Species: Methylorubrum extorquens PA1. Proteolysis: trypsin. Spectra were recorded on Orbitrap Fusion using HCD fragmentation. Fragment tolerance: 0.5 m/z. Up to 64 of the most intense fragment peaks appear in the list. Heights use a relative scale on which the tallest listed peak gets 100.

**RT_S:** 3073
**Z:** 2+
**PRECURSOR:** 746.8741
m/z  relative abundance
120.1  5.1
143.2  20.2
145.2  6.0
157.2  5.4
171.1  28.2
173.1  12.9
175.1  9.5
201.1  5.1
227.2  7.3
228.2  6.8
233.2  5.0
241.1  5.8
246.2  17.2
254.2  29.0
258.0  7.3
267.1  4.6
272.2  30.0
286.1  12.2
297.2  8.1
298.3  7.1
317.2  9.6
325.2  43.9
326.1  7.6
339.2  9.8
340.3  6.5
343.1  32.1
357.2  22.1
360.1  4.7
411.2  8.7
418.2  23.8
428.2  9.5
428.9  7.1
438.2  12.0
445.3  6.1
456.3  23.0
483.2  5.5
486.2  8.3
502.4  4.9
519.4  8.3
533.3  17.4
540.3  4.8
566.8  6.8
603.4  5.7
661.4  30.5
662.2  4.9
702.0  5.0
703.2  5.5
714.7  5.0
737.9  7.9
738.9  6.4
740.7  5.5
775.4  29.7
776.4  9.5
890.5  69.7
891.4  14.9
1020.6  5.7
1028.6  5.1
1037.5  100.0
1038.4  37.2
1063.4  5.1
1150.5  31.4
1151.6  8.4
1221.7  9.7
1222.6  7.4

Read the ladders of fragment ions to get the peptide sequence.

The precursor's neutral mass is 1491.734 Da, given m/z 746.8741 and charge 2+.

y series (read from the C-terminus; start 19.018, water plus a proton):
y1 175.1: +156.1 = R
y2 246.2: +71.1 = A
y3 317.2: +71.0 = A
y4 418.2: +101.0 = T
y5 533.3: +115.1 = D
y6 661.4: +128.1 = K/Q
y7 775.4: +114.0 = N
y8 890.5: +115.1 = D
y9 1037.5: +147.0 = F
y10 1150.5: +113.0 = L/I
y11 1221.7: +71.2 = A
MH+ minus the last y ion: 271.0 = a gap (could be D + R, in either order)

Beginning at a proton (1.007), read the b ions from the N-terminus:
b2 171.1: +170.1 = a gap (could be A + V, or G + L/I, in either order)
b3 272.2: +101.1 = T
b4 343.1: +70.9 = A
b5 456.3: +113.2 = L/I
b6 603.4: +147.1 = F

These steps get as far as {170.1}TALFDN(K/Q)DTAAR, leaving the gaps open. L is written for L/I.

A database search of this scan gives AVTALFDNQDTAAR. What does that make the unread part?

The gap of 170.1 is AV, calculated 170.106.
Whole peptide: calculated 1491.732 Da, measured 1491.734.

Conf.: very high, 99%
Annotated peaks: 120.1 (imm(F)) | 143.2 (a2+) | 157.2 (y1-H2O+) | 171.1 (b2+) | 175.1 (y1+) | 246.2 (y2+) | 254.2 (b3-H2O+) | 272.2 (b3+) | 317.2 (y3+) | 325.2 (b4-H2O+) | 343.1 (b4+) | 418.2 (y4+) | 428.2 (a5+) | 438.2 (b5-H2O+) | 456.3 (b5+) | 519.4 (y9++) | 533.3 (y5+) | 566.8 (y10-H2O++) | 603.4 (b6+) | 661.4 (y6+) | 737.9 (p-H2O++) | 775.4 (y7+) | 776.4 (y7+ isotope) | 890.5 (y8+) | 891.4 (y8+ isotope) | 1037.5 (y9+) | 1038.4 (y9+ isotope) | 1150.5 (y10+) | 1151.6 (y10+ isotope) | 1221.7 (y11+) | 1222.6 (y11+ isotope)